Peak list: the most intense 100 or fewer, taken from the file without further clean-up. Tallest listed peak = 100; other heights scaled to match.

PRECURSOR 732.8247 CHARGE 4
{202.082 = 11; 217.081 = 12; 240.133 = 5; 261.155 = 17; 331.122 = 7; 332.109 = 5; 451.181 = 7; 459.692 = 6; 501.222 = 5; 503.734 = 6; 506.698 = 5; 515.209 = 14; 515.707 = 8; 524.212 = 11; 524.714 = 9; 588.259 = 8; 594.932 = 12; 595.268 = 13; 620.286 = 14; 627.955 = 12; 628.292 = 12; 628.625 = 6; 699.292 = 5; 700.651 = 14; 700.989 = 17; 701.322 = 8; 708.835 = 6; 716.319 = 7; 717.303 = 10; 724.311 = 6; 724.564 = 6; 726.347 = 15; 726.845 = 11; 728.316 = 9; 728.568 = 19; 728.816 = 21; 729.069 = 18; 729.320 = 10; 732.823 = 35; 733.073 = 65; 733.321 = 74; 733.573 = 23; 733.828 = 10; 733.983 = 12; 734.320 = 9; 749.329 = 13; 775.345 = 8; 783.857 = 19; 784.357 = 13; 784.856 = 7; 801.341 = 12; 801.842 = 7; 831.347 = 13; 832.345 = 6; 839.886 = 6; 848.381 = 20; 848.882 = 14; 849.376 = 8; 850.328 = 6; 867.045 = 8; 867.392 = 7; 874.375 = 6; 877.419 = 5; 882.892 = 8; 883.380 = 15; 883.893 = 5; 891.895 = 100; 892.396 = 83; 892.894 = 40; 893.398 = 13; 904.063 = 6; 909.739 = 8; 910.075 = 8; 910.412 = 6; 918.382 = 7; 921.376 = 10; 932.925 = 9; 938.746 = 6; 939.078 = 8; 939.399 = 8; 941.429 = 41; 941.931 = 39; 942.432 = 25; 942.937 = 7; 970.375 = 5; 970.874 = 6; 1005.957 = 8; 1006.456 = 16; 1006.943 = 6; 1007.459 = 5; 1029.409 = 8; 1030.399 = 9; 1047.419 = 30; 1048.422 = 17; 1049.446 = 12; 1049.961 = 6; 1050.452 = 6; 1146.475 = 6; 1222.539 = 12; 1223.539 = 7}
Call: NSEKEQDSEVSEDTKSEEKETEENK
Chance of being right: 99%
Elemental formula: C115H186N32O57 | Theoretical neutral mass: 2927.2640 Da | Error: +2.0 ppm | Intensity explained: 82% | Backbone bonds with an ion: 18 of 24 | Source protein: SWI/SNF complex subunit SMARCC1 (SMARCC1, Q92922) | Position in protein: 815-839 | Species: Homo sapiens | Precursor neutral mass: 2927.270 Da
Assignments: 202.082 is b2, 217.081 is internal-SE, 261.155 is y2, 331.122 is b3, 332.109 is internal-DSE, 451.181 is b8-NH3^2, 459.692 is b8^2, 503.734 is y8^2, 515.209 is b9-H2O^2, 515.707 is b9-H2O^2 isotope, 524.212 is b9^2, 524.714 is b9^2 isotope, 588.259 is b5, 594.932 is y15^3, 595.268 is y15^3 isotope, 620.286 is y5, 627.955 is y16^3, 628.292 is y16^3 isotope, 628.625 is y16^3 2nd isotope, 699.292 is b6-NH3, 716.319 is b6, 726.347 is y12^2, 726.845 is y12^2 isotope, 728.316 is parent-H2O^4, 728.568 is parent-NH3^4, 728.816 is parent-NH3^4 isotope, 729.069 is parent-NH3^4 2nd isotope, 729.320 is parent-NH3^4 3rd isotope, 732.823 is parent^4, 733.073 is parent^4 isotope, 733.321 is parent^4 2nd isotope, 733.573 is parent^4 3rd isotope, 749.329 is y6, 775.345 is y13-NH3^2, 783.857 is y13^2, 784.357 is y13^2 isotope, 784.856 is y13^2 2nd isotope, 831.347 is b7, 832.345 is b7 isotope, 848.381 is y14^2, 848.882 is y14^2 isotope, 849.376 is y14^2 2nd isotope, 877.419 is y7, 882.892 is y15-H2O^2, 883.380 is y15-NH3^2, 891.895 is y15^2, 892.396 is y15^2 isotope, 892.894 is y15^2 2nd isotope, 893.398 is y15^2 3rd isotope, 909.739 is y23^3, 910.075 is y23^3 isotope, 910.412 is y23^3 2nd isotope, 918.382 is b8, 938.746 is y24^3, 939.078 is y24^3 isotope, 941.429 is y16^2, 941.931 is y16^2 isotope, 942.432 is y16^2 2nd isotope, 942.937 is y16^2 3rd isotope, 1005.957 is y17^2, 1006.456 is y17^2 isotope, 1029.409 is b9-H2O, 1030.399 is b9-NH3, 1047.419 is b9, 1048.422 is b9 isotope, 1222.539 is y10, 1223.539 is y10 isotope

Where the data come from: The sample was prepared from Homo sapiens. Recorded for this sample: strain: K562; treatment: none (nuclear proteome); extract: nuclear extract, FASP digest; method: label-free, SAX fractionation; fraction: SAX pH 3. Digestion protease: trypsin. MS/MS fragmentation: HCD.